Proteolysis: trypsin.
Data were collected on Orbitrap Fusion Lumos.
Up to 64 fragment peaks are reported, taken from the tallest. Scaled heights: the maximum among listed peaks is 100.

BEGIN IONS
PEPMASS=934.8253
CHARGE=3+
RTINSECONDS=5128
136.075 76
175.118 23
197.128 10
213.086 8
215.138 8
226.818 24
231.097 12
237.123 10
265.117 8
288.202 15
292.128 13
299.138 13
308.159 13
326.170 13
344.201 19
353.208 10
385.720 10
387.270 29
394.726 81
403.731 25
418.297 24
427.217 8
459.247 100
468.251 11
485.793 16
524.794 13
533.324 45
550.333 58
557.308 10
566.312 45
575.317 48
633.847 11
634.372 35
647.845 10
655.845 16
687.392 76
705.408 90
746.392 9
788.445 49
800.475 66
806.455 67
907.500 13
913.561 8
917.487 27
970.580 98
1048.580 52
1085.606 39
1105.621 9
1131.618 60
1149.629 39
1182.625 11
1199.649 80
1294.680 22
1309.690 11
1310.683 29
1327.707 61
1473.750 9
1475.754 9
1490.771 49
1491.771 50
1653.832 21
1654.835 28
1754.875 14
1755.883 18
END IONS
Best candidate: (+304.21)-IDTATELTYYQNDGILHYVIR - very high, 99%
PTMs: a TMTpro tag on the N-terminus
Molecular formula: C121[13C]7H197N29[15N]2O39
Theoretical neutral mass: 2801.4560 Da
Error: -0.7 ppm
Matched intensity: 76%
Observed mass: 2801.454 Da
Order taken from the database: E6-L7
Peak identities:
m/z 136.075: imm Y
m/z 175.118: y1
m/z 197.128: internal LT-H2O
m/z 213.086: internal TE-H2O
m/z 215.138: internal LT
m/z 231.097: internal TE
m/z 237.123: internal TY-CO
m/z 265.117: internal TY
m/z 288.202: y2
m/z 292.128: internal YQ
m/z 344.201: y5 2+
m/z 387.270: y3
m/z 418.297: b1
m/z 485.793: y8 2+
m/z 533.324: b2
m/z 550.333: y4
m/z 634.372: b3
m/z 655.845: y11-NH3 2+
m/z 687.392: y5
m/z 705.408: b4
m/z 788.445: b5-H2O
m/z 800.475: y6
m/z 806.455: b5
m/z 913.561: y7
m/z 917.487: b6-H2O
m/z 970.580: y8
m/z 1048.580: b7
m/z 1085.606: y9
m/z 1131.618: b8-H2O
m/z 1149.629: b8
m/z 1182.625: y10-NH3
m/z 1199.649: y10
m/z 1294.680: b9-H2O
m/z 1309.690: y11-H2O
m/z 1310.683: y11-NH3
m/z 1327.707: y11
m/z 1473.750: y12-NH3
m/z 1475.754: b10
m/z 1490.771: y12
m/z 1491.771: y12 iso1
m/z 1653.832: y13
m/z 1654.835: y13 iso1
m/z 1754.875: y14
m/z 1755.883: y14 iso1